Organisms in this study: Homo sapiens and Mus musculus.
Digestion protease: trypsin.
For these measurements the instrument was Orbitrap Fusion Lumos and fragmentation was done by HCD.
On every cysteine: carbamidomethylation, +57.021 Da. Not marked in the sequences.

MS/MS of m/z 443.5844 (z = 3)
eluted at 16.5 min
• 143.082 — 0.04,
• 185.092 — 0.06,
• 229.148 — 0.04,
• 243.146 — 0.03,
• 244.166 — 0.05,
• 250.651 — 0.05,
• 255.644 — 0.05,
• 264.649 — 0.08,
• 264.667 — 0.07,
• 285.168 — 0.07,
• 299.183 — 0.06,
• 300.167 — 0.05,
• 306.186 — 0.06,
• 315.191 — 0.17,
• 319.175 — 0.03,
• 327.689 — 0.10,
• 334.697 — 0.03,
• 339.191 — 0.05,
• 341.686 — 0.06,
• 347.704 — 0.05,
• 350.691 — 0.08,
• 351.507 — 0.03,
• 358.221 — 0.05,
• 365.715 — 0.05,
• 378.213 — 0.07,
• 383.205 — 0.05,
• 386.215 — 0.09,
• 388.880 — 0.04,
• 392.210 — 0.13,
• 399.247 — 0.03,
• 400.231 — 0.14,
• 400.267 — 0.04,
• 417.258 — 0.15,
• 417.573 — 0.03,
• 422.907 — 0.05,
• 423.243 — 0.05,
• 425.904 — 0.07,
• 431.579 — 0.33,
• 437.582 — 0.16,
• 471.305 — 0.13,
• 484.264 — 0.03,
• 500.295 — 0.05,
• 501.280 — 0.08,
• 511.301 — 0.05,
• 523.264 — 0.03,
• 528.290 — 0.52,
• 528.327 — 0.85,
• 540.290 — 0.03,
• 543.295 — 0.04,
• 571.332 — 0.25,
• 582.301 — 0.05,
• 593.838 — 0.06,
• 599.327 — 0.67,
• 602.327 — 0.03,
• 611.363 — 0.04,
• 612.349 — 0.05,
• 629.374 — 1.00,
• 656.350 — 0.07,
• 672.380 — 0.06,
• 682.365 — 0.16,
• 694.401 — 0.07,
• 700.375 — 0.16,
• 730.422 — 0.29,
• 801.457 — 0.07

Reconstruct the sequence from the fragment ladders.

A neutral mass of 1327.731 Da follows from the precursor at m/z 443.5844 with charge 3+.

The y ladder begins at 19.018 (water plus a proton) and is read from the C-terminus:
y2 244.166: +225.148 = perhaps K + P (order unknown)
y3 400.267: +156.101 = R
y4 471.305: +71.038 = A
y5 528.327: +57.022 = G
y6 629.374: +101.047 = T
y7 730.422: +101.048 = T
y8 801.457: +71.035 = A
Subtracting the last y ion from MH+: 527.28 = a gap that this step does not resolve

The b ions, taken from the N-terminus, build up from a proton (1.007):
b 143.082: +142.075 = a gap consistent with A + A
b 299.183: +156.101 = R
b 400.231: +101.048 = T
b 528.290: +128.059 = Q
b 599.327: +71.037 = A
b 700.375: +101.048 = T

Result: {142.075}RTQATTGAR{225.148}, incomplete where a mass is shown.

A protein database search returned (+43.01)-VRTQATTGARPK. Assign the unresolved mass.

142.075: (+43.01)-V, 142.074 by calculation
225.148: PK, 225.148 by calculation
Whole peptide: calculated 1327.732 Da, measured 1327.731.

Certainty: highly likely
Peak assignments: 143.082 b1; 244.166 y2; 255.644 b4-H2O++; 264.649 b4++; 264.667 y5++; 285.168 int. GAR; 299.183 b2; 300.167 b5++; 306.186 y6-H2O++; 315.191 y6++; 341.686 b6-H2O++; 350.691 b6++; 365.715 y7++; 383.205 b3-NH3; 386.215 int. RTQ; 392.210 b7-H2O++; 400.231 b3; 400.267 y3; 437.582 precursor-H2O+++; 471.305 y4; 500.295 a4; 511.301 y5-NH3; 528.290 b4; 528.327 y5; 543.295 b10++; 571.332 a5; 582.301 b5-NH3; 593.838 y11++; 599.327 b5; 611.363 y6-H2O; 612.349 y6-NH3; 629.374 y6; 672.380 a6; 682.365 b6-H2O; 700.375 b6; 730.422 y7; 801.457 y8